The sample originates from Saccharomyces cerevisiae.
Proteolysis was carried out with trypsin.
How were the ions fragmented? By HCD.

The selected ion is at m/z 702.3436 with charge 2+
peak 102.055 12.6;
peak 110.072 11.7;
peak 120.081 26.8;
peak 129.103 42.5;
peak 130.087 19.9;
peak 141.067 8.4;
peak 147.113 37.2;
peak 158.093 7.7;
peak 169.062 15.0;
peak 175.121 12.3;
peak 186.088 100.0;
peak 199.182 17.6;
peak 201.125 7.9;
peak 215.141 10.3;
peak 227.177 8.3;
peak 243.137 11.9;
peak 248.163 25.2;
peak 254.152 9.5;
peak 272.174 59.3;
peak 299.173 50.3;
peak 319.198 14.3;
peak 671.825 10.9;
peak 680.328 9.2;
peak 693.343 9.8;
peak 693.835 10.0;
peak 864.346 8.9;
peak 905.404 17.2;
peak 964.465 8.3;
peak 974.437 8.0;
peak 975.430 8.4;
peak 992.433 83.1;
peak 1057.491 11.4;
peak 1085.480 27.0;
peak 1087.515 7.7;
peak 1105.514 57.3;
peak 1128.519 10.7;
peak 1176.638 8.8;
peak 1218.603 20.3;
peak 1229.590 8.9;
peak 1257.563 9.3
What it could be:
1. ANLLSSSNFEATK + a sodium ion in place of a proton (+21.982 Da) (site open) - strong
Protein: Cytochrome b-c1 complex subunit 1, mitochondrial (COR1, P07256)
Explained peaks: 120.081 immonium F, 129.103 y1-H2O, 130.087 y1-NH3, 147.113 y1, 158.093 a2, 169.062 b2-NH3, 186.088 b2, 199.182 int LL-CO, 201.125 int LS, 227.177 int LL, 248.163 y2, 299.173 b3, 319.198 y3, 693.343 p-H2O++, 693.835 p-NH3++, 905.404 y8, 974.437 y9-H2O, 992.433 y9, 1057.491 a10, 1085.480 b10, 1087.515 y10-H2O, 1105.514 y10, 1218.603 y11, 1257.563 b12